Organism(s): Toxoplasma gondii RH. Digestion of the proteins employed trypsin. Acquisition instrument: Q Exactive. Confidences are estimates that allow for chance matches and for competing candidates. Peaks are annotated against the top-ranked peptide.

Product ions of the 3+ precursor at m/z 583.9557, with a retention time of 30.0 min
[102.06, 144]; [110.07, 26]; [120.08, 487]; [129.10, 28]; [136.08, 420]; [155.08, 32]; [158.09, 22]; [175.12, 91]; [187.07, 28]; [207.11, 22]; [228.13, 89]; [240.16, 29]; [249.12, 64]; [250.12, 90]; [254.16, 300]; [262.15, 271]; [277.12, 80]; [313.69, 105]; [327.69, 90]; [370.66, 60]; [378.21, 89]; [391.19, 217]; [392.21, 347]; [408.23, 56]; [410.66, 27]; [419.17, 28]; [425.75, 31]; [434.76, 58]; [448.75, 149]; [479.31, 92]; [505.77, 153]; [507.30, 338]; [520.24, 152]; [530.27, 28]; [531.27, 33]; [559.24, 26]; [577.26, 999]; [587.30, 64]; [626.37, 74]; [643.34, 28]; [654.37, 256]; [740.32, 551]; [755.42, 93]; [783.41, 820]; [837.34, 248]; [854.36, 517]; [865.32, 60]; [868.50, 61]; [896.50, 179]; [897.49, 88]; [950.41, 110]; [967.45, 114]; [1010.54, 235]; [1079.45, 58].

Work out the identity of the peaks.
175.12: y1, 262.15: y2, 391.19: y3, 520.24: y4, 577.26: y5, 740.32: y6, 370.66: y6^2, 854.36: y7, 967.45: y8, 254.16: b2, 408.23: b4, 507.30: b5, 654.37: b6, 327.69: b6^2, 783.41: b7, 392.21: b7^2, 896.50: b8, 448.75: b8^2, 1010.54: b9, 505.77: b9^2, 587.30: b10^2, 158.09: y1-NH3, 559.24: y5-H2O, 837.34: y7-NH3, 419.17: y7-NH3^2, 950.41: y8-NH3, 479.31: a5, 626.37: a6, 755.42: a7, 868.50: a8, 155.08: int PG, 187.07: int GE, 228.13: int LN, 249.12: int FE-CO, 277.12: int FE, 643.34: int PGVFEL, 102.06: immonium E, 120.08: immonium F, 136.08: immonium Y

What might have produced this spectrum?
PRPGVFELNYGEESR
Match confidence: confident, 99%

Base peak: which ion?
The ion at m/z 577.26 is y5, corresponding to the last 5 residues (GEESR), charge 1+.